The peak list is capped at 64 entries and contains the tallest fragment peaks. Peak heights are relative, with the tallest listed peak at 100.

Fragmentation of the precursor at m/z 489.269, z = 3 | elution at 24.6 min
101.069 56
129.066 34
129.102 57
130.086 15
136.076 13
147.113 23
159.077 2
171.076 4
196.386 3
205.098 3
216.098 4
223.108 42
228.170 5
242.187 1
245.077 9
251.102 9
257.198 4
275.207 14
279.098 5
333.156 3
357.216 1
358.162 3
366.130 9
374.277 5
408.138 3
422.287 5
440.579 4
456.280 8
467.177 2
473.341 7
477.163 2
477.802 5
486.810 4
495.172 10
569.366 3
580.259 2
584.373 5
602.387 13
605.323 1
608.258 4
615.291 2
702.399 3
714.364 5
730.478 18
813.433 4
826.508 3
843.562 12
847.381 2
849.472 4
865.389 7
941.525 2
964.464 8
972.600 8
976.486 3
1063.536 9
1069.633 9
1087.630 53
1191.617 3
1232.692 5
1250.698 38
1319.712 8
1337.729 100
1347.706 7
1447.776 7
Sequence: GASYDEIKEVVKK
How sure: 0.99
Monoisotopic mass: 1464.7824 Da | Share of listed intensity explained: 86% | Cleavages seen: 11 of 12 | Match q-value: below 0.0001 | Protein's organism: Sordaria macrospora | Stretches of unproven order: G1-A2
Annotated peaks:
mz,ion
1337.729,y11+
129.102,y1-H2O+
101.069,a2+
1087.630,y9+
223.108,internal SY-CO
1250.698,y10+
129.066,b2+
147.113,y1+
730.478,y6+
130.086,y1-NH3+
275.207,y2+
602.387,y5+
136.076,imm(Y)
843.562,y7+
495.172,internal SYDE
366.130,internal SYD
245.077,internal DE
251.102,internal SY
1069.633,y9-H2O+
1319.712,y11-H2O+
456.280,internal KEVV
972.600,y8+
473.341,y4+
374.277,y3+
477.802,y8-H2O++
584.373,y5-H2O+
279.098,internal YD
228.170,internal VK
422.287,y7++
1232.692,y10-H2O+
486.810,y8++
257.198,y2-H2O+
216.098,b3+
408.138,internal YDE
358.162,internal DEI
159.077,internal AS
847.381,b8-NH3+
242.187,internal IK

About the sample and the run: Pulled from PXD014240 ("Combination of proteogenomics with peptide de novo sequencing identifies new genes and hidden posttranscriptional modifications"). Sampled organism(s): Sordaria macrospora. The sample: strain: R19027 (wild type); genotype: wild type; genome: PRJNA391581; material: mycelium; time: 7 days; medium: BMM liquid medium; method: trypsin digestion, pH 8. Protease: trypsin.